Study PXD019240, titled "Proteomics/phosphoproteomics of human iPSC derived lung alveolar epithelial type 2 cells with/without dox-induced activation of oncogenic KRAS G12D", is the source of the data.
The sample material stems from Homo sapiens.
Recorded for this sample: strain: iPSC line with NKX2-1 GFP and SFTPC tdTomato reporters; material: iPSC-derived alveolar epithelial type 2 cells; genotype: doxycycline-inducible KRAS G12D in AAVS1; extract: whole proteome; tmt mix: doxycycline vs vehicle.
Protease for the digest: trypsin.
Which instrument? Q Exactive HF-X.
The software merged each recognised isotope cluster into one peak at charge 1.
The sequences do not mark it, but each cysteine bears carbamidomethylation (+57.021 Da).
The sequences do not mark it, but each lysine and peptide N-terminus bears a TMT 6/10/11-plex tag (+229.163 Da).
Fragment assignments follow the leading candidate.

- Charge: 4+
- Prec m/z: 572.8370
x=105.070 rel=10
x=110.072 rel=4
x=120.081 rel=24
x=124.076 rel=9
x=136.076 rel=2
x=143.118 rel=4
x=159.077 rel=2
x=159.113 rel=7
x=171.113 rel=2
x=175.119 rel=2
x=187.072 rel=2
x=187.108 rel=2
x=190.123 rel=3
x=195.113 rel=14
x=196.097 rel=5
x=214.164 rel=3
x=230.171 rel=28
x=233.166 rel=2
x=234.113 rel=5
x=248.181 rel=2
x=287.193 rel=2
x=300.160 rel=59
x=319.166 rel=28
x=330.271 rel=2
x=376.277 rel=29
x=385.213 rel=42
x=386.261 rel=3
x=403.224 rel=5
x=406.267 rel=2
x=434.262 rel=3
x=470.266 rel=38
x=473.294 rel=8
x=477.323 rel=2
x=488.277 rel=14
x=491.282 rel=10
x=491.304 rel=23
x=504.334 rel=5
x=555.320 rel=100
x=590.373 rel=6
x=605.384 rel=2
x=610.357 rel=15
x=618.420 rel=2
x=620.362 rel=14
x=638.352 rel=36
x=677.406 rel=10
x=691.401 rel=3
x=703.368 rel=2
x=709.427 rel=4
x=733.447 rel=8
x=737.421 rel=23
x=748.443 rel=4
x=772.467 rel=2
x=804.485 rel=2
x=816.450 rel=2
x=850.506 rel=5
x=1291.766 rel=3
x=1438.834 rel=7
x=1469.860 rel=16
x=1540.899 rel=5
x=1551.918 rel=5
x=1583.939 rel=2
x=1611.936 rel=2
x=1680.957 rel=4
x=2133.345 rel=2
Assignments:
b4	638.352
y1	376.277
whole tag	230.171
immonium F	120.081
b5	737.421
y2	491.304
b9	1469.860
a4	610.357
int FKD	620.362
b3	491.282
y4	677.406
y2-H2O	473.294
int LFKD	733.447
y9	1438.834
y3	590.373
b6	850.506
y10	1551.918
b10	1540.899
a5	709.427
y5	748.443
b12-H2O	1680.957
b2	434.262
y8	1291.766
int FKDA	691.401
b1	287.193
int LFK	618.420
b11	1611.936
a2	406.267
a11	1583.939
Peptide matches:
  GFGFVLFKDAASVDK (99%)
Mods: only the fixed ones
Chemical formula: C100[13C]12H173N20[15N]3O27
Mass error: +0.2 ppm
Matched intensity: 44%
Cleavages seen: 13 of 14
Source protein: Heterogeneous nuclear ribonucleoprotein D-like (HNRNPDL, O14979)
Residues: 190-204
Neutral mass: 2287.319 Da